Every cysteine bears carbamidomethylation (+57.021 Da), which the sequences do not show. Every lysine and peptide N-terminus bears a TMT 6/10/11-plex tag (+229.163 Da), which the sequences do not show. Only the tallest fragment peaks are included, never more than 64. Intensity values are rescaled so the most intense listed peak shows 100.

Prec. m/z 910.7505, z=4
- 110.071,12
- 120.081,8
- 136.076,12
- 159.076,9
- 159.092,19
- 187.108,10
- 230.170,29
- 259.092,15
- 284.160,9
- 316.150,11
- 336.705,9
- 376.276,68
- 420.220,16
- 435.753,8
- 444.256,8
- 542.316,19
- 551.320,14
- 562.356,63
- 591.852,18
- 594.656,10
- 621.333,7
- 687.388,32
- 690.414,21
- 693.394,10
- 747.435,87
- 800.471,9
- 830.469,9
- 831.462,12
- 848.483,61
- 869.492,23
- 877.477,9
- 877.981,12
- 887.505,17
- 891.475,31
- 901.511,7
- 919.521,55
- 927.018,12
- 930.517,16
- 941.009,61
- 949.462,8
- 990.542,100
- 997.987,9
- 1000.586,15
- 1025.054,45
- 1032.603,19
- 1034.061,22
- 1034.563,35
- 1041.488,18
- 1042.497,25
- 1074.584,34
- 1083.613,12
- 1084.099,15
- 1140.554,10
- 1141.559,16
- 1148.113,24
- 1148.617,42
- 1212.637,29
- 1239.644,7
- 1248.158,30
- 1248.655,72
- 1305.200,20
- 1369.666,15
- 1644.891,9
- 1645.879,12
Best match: AGTLDLSLTVQGMQHVVSVEEALLATGQWK
Assignment confidence: 0.99
PTMs: only the fixed ones; Precursor mass error: -0.5 ppm; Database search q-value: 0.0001; Taxon: Felis catus; Observed mass: 3638.973 Da; Order not shown by the fragments: A1-D5, T9-Q14, V19-E20
Peak assignments: y1 376.276 | y2 562.356 | y3 690.414 | y4 747.435 | y5 848.483 | y6 919.521 | y7 1032.603 | b5 687.388 | b6 800.471 | b7 887.505 | b8 1000.586 | b14 1644.891 | b15^2+ 891.475 | b16^2+ 941.009 | b17^2+ 990.542 | b18^2+ 1034.061 | b20^2+ 1148.113 | b21^2+ 1212.637 | b22^2+ 1248.158 | y5-H2O 830.469 | y5-NH3 831.462 | y6-H2O 901.511 | b7-H2O 869.492 | b18-H2O^2+ 1025.054 | b19-H2O^2+ 1074.584 | b22-NH3^2+ 1239.644 | internal GT 159.076 | internal VS 187.108 | internal EE 259.092 | internal DLS 316.150 | H immonium 110.071 | W immonium 159.092 | tag ion 230.170 | b18^2+ 13C 1034.563 | b20^2+ 13C 1148.617 | b22^2+ 13C 1248.655

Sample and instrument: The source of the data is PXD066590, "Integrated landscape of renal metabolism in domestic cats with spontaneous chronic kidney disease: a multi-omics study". The sample is from Felis catus. Sample details: material: kidney medulla. Proteolysis: trypsin. Instrument for these spectra: Orbitrap Fusion Lumos.